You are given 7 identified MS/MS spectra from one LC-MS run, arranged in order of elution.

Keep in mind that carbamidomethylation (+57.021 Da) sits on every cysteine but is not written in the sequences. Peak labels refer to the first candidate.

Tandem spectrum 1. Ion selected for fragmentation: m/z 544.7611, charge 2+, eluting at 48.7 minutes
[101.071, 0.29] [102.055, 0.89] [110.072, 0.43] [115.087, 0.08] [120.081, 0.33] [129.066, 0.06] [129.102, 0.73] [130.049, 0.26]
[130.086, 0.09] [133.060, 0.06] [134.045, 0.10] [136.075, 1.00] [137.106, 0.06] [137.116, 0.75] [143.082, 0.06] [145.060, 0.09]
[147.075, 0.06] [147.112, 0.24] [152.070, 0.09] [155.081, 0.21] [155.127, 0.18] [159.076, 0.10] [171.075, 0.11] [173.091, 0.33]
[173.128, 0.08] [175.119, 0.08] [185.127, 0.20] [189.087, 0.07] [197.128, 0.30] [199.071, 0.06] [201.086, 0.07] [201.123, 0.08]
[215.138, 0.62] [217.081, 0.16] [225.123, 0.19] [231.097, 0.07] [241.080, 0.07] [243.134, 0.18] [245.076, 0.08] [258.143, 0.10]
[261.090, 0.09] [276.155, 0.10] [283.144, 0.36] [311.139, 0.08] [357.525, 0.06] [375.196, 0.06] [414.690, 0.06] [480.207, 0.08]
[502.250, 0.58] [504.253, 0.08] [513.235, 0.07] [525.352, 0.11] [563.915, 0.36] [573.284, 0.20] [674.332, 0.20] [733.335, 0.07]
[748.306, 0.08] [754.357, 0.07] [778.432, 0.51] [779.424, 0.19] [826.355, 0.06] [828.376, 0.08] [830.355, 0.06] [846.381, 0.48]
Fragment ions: [(102.055, "a1+"), (129.102, "y1-H2O+"), (215.138, "a2+"), (502.250, "y4+"), (846.381, "y8+"), (147.112, "y1+"), (674.332, "y6+"), (573.284, "y5+"), (225.123, "b2-H2O+"), (243.134, "b2+"), (276.155, "y2+"), (258.143, "y2-H2O+"), (130.086, "y1-NH3+"), (828.376, "y8-H2O+"), (414.690, "y8-H2O++")]
Proposed peptide: ELN[Deamidated]GTAPEEK (very strong, 99%)
PTMs: deamidation on N3 | Elemental formula: C45H73N11O20 | Theoretical neutral mass: 1087.5033 Da | Precursor mass error: +4.0 ppm | Matched intensity: 36% | Bond coverage: 6 of 9 | Species: Homo sapiens

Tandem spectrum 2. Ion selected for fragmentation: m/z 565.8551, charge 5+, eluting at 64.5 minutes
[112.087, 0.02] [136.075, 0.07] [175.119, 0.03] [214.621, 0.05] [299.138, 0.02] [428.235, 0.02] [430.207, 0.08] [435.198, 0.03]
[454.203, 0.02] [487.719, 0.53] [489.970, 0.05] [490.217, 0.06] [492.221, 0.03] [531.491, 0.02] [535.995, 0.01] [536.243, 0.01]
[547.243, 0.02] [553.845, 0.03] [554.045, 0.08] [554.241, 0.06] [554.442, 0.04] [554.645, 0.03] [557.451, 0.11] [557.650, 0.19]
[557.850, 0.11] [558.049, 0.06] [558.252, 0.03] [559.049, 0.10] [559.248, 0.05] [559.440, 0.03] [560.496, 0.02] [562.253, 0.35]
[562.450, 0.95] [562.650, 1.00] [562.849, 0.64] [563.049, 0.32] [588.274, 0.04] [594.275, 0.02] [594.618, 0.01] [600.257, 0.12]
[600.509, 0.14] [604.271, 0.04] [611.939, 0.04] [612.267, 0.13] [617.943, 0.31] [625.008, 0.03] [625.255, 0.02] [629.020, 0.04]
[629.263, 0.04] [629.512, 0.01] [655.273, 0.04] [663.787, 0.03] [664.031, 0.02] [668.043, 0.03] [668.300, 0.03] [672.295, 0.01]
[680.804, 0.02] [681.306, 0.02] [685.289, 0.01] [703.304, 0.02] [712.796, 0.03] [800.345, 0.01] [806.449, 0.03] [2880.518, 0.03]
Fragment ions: [(562.650, "p-NH3^5 isotope"), (562.450, "p-NH3^5"), (562.849, "p-NH3^5 2nd isotope"), (487.719, "y7++"), (562.253, "p-H2O^5"), (563.049, "p-NH3^5 3rd isotope"), (617.943, "b14+++"), (430.207, "y6++"), (136.075, "imm Y"), (214.621, "b3++"), (588.274, "y4+"), (655.273, "y10++"), (492.221, "int(YDRG)"), (435.198, "b6++"), (175.119, "y1+"), (703.304, "y5+"), (112.087, "imm R-NH3"), (428.235, "b3+"), (681.306, "b10++ isotope"), (454.203, "b10+++"), (680.804, "b10++"), (672.295, "b10-NH3++"), (685.289, "y5-H2O+")]
Proposed peptide: RRDYYDRGYDRGYDDRDYYSR (strong, 90%)
PTMs: none | Elemental formula: C121H169N39O41 | Theoretical neutral mass: 2824.2338 Da | Precursor mass error: +1.9 ppm | Matched intensity: 70% | Bond coverage: 9 of 20 | Species: Homo sapiens

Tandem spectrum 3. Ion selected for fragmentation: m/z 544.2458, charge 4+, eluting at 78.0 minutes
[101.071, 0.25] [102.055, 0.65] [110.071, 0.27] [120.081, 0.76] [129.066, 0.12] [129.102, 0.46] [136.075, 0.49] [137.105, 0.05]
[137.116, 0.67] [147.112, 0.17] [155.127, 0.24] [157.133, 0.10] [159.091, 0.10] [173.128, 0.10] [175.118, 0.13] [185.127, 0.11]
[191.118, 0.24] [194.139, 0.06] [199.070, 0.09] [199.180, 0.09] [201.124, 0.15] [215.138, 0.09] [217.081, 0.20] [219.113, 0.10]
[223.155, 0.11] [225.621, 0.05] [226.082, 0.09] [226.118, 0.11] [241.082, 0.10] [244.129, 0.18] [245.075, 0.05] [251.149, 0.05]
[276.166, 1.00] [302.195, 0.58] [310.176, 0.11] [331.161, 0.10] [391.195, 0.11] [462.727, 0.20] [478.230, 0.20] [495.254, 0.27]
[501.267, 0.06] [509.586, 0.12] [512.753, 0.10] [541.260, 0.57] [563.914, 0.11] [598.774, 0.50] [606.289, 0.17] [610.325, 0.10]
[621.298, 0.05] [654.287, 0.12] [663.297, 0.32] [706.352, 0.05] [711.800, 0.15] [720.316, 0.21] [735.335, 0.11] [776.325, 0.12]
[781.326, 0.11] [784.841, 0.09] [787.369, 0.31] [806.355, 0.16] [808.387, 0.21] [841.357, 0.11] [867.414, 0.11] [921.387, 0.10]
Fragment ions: [(276.166, "y2+"), (120.081, "imm F"), (102.055, "imm E"), (541.260, "y8++"), (598.774, "y9++"), (136.075, "imm Y"), (663.297, "y10++"), (101.071, "imm Q"), (720.316, "y11++"), (478.230, "b4+"), (217.081, "int(DT)"), (244.129, "b2+"), (606.289, "b5+"), (711.800, "y11-NH3++"), (175.118, "y1+"), (654.287, "y10-H2O++"), (776.325, "y12-NH3++"), (735.335, "b6+"), (226.118, "b2-H2O+"), (391.195, "y3+"), (512.753, "y7++"), (159.091, "imm W"), (331.161, "b3+"), (784.841, "y12++"), (199.070, "int(DT-H2O)"), (245.075, "int(ED)")]
Proposed peptide: KDSFQENEDGYRWQDTR (very strong, 99%)
PTMs: none | Elemental formula: C92H132N28O34 | Theoretical neutral mass: 2172.9461 Da | Precursor mass error: +3.7 ppm | Matched intensity: 53% | Bond coverage: 12 of 16 | Species: Homo sapiens

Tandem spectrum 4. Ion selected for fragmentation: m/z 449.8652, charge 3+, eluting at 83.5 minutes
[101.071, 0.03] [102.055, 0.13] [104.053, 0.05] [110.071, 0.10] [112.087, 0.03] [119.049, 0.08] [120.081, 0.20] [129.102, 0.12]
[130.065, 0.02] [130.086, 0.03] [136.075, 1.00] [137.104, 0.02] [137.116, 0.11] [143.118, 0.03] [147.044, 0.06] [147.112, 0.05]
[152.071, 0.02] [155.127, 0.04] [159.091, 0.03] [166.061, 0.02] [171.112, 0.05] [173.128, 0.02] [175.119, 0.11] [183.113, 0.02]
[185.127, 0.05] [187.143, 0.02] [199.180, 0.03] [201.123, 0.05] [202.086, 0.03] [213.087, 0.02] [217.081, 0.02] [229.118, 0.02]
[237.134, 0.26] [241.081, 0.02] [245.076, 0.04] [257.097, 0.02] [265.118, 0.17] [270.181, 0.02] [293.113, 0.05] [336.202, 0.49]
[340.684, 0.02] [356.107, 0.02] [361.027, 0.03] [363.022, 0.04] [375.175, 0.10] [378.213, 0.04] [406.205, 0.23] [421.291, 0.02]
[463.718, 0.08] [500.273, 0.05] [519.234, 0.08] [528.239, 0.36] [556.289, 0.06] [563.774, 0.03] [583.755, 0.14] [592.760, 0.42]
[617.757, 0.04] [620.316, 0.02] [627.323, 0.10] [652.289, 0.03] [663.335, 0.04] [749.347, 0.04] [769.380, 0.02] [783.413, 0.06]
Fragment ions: [(136.075, "imm Y"), (592.760, "y8++"), (528.239, "y7++"), (406.205, "y5++"), (265.118, "a2+"), (583.755, "y8-H2O++"), (102.055, "imm E"), (175.119, "y1+"), (519.234, "y7-H2O++"), (463.718, "y6++"), (293.113, "b2+"), (500.273, "y3-NH3+"), (104.053, "imm M"), (663.335, "y4-NH3+"), (245.076, "int(ED)"), (159.091, "imm W"), (112.087, "imm R-NH3"), (340.684, "y4++"), (217.081, "int(ED-CO)")]
Proposed peptide: YEEDMYWRR (very strong, 99%)
PTMs: none | Elemental formula: C60H82N16O18S | Theoretical neutral mass: 1346.5714 Da | Precursor mass error: +1.8 ppm | Matched intensity: 53% | Bond coverage: 6 of 8 | Species: Homo sapiens

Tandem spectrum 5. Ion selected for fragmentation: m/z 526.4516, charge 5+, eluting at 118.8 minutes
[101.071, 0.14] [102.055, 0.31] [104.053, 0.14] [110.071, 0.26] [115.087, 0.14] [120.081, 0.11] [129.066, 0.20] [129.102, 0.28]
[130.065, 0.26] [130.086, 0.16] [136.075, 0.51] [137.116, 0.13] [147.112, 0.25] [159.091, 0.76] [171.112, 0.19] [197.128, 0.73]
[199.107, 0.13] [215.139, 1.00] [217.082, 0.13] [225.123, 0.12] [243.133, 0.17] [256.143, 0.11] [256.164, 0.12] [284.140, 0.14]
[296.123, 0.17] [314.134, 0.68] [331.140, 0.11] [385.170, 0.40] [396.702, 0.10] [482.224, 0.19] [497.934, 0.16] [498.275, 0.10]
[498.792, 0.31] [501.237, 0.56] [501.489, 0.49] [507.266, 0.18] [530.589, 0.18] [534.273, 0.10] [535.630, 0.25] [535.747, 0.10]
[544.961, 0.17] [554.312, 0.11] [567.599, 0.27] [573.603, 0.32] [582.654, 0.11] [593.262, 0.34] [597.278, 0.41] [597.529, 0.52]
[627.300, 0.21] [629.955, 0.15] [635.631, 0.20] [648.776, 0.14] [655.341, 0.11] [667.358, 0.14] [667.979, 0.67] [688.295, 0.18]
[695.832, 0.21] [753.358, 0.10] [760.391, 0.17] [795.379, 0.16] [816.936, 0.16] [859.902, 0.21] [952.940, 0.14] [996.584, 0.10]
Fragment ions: [(215.139, "a2+"), (159.091, "imm W"), (314.134, "int(PTD)"), (667.979, "y16+++"), (385.170, "int(PTDA)"), (573.603, "y14+++"), (102.055, "a1+"), (129.102, "y1-H2O+"), (110.071, "imm H"), (147.112, "y1+"), (627.300, "b6+"), (859.902, "y14++"), (695.832, "y11++"), (635.631, "y15+++"), (482.224, "int(PTDAP)"), (530.589, "y13+++"), (243.133, "b2+"), (296.123, "int(PTD-H2O)"), (795.379, "y13++"), (130.086, "y1-NH3+"), (104.053, "imm M"), (101.071, "imm Q"), (952.940, "y15++"), (225.123, "b2-H2O+"), (753.358, "y6+"), (534.273, "y8++")]
Proposed peptide: EIPTDAPWEAQHADKWDKMTMK (strong, 90%)
PTMs: none | Elemental formula: C116H174N30O36S2 | Theoretical neutral mass: 2627.2148 Da | Precursor mass error: +2.6 ppm | Matched intensity: 47% | Bond coverage: 9 of 21 | Species: Homo sapiens

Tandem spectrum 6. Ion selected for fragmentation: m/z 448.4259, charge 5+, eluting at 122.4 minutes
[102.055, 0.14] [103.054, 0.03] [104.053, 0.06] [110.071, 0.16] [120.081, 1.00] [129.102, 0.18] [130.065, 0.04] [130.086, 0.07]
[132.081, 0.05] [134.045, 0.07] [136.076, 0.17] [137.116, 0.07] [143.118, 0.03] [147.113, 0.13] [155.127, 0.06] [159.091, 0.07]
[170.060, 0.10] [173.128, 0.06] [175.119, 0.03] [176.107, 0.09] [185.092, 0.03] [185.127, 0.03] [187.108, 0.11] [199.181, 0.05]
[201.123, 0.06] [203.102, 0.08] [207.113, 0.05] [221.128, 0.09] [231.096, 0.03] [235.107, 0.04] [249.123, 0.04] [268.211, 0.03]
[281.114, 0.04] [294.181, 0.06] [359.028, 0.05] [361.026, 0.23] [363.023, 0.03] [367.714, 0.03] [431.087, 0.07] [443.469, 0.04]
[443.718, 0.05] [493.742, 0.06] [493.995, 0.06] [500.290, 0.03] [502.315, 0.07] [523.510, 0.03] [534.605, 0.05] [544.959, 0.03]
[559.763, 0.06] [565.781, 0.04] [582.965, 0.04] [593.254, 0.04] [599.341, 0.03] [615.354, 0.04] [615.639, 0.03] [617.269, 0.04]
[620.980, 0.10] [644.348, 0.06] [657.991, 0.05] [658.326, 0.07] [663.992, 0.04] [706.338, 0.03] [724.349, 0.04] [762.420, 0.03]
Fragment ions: [(120.081, "imm F"), (129.102, "y1-H2O+"), (110.071, "imm H"), (102.055, "imm E"), (147.113, "y1+"), (620.980, "y15+++"), (221.128, "a2+"), (130.086, "y1-NH3+"), (644.348, "y10++"), (294.181, "y2+"), (104.053, "imm M"), (663.992, "y16+++"), (249.123, "b2+"), (582.965, "y14+++")]
Proposed peptide: FTENDSEKVDRLMELHFK (strong, 90%)
PTMs: none | Elemental formula: C98H152N26O32S | Theoretical neutral mass: 2237.0787 Da | Precursor mass error: +6.4 ppm | Matched intensity: 44% | Bond coverage: 6 of 17 | Species: Homo sapiens

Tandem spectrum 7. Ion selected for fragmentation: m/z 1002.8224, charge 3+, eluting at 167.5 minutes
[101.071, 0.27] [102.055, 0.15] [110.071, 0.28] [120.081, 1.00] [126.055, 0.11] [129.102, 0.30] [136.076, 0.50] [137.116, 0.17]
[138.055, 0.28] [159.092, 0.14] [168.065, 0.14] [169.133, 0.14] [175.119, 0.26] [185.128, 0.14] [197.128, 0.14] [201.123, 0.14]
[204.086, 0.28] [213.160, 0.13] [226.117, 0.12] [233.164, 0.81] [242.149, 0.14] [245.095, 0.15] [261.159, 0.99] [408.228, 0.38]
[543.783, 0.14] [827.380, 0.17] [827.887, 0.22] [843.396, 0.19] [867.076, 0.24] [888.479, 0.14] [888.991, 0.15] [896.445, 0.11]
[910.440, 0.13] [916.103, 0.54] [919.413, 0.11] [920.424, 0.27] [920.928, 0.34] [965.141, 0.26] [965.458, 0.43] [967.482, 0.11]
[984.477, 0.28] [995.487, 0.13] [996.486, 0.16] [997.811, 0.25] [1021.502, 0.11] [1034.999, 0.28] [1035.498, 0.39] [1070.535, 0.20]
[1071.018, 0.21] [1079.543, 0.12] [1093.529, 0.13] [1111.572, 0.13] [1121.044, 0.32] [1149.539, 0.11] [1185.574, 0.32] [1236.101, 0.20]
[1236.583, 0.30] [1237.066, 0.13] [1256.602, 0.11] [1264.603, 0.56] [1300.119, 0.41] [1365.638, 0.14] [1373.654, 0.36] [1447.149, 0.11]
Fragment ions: [(120.081, "imm F"), (261.159, "b2+"), (233.164, "a2+"), (1264.603, "y24++"), (916.103, "y26+++"), (136.076, "imm Y"), (1300.119, "y25++"), (1035.498, "y19++ isotope"), (408.228, "b3+"), (1373.654, "y26++"), (920.928, "y17++ isotope"), (1121.044, "y21++"), (1185.574, "y22++"), (984.477, "y18++"), (1034.999, "y19++"), (920.424, "y17++"), (175.119, "y1+"), (867.076, "y25+++"), (827.887, "y16++ isotope"), (1070.535, "y20++"), (1236.101, "y23++"), (827.380, "y16++"), (102.055, "imm E"), (159.092, "imm W"), (543.783, "y11++"), (1021.502, "b10-H2O+")]
Proposed peptide: IFFAGTETATKWSGYMEGAVEAGERAAR (strong, 90%)
PTMs: none | Elemental formula: C133H200N36O42S | Theoretical neutral mass: 3005.4342 Da | Precursor mass error: +3.7 ppm | Matched intensity: 59% | Bond coverage: 13 of 27 | Species: Homo sapiens

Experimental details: Sample from Homo sapiens. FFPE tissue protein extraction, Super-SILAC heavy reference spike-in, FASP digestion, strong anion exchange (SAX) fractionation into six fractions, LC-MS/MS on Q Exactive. The peptides result from digestion with trypsin. Fragmentation was done with HCD.